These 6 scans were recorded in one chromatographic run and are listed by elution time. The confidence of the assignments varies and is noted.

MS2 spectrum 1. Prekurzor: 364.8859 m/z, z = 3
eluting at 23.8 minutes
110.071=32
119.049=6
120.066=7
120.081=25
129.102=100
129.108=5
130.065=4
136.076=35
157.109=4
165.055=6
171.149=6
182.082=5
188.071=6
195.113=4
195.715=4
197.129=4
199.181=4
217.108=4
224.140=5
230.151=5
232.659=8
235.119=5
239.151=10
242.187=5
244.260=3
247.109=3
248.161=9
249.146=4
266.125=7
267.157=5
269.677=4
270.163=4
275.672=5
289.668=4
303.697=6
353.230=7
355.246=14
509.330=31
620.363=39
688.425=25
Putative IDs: no peptide assigned

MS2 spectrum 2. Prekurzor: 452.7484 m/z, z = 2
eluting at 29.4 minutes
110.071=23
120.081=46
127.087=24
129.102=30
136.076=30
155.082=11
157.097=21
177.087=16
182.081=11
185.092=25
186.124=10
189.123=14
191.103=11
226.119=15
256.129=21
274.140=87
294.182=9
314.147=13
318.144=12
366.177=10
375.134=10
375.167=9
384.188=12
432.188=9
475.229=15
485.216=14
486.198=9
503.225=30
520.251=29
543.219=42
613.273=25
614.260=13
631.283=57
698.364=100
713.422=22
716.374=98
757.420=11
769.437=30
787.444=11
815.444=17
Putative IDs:
#1 FGKPQGTVA - 70%
Annotation:
y2 +VA	189.12
y8	757.42
b7	716.37
b8 +V	815.44
b7-H2O	698.36
a8	787.44
int. PQGT	384.19
Imm-F	120.08

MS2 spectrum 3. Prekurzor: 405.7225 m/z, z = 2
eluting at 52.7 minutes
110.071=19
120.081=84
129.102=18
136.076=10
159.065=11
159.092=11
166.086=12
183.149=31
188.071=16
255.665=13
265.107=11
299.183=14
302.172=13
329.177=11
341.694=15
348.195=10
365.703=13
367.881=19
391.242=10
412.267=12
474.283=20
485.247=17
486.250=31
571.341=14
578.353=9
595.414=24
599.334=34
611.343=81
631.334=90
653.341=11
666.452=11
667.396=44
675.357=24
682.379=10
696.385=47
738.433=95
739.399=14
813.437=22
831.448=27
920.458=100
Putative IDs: unknown

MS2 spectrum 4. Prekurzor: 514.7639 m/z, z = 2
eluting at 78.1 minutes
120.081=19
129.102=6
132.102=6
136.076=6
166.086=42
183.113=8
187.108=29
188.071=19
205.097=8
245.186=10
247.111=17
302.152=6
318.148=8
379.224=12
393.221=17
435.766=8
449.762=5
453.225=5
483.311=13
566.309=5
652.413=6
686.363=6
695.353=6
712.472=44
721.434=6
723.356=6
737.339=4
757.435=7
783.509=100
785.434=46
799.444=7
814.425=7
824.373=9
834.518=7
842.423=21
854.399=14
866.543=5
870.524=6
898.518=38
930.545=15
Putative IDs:
#1 FPAHIFEPA - 45%
Annotation:
y2 +PA	187.11
b4	453.23
b5 +I	566.31
b7 +FE	842.42
b6-H2O	695.35
a7	814.43
Imm-F	120.08

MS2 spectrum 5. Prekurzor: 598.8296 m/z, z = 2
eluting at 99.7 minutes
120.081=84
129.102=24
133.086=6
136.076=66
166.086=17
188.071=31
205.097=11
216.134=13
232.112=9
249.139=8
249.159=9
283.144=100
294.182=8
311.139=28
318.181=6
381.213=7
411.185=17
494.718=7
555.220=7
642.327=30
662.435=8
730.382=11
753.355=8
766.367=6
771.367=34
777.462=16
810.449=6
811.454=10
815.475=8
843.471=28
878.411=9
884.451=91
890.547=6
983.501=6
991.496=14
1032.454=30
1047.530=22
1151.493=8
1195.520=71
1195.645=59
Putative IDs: no reliable match

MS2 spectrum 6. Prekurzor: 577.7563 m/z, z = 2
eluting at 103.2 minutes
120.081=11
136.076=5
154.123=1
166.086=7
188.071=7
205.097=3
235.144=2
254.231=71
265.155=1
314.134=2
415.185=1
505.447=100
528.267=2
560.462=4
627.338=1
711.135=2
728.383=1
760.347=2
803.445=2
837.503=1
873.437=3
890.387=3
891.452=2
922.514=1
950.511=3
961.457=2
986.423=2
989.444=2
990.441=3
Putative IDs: no reliable match

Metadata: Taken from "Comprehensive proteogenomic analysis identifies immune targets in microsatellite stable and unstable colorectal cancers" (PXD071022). The sample analysed here came from Homo sapiens. Conditions of this sample: material: primary tumor tissue (colon); clinical group: colorectal adenocarcinoma; extract: HLA class I peptides (W6/32 immunoprecipitation). A protease was not used on the sample before the peptides were measured. Acquired on Orbitrap Ascend.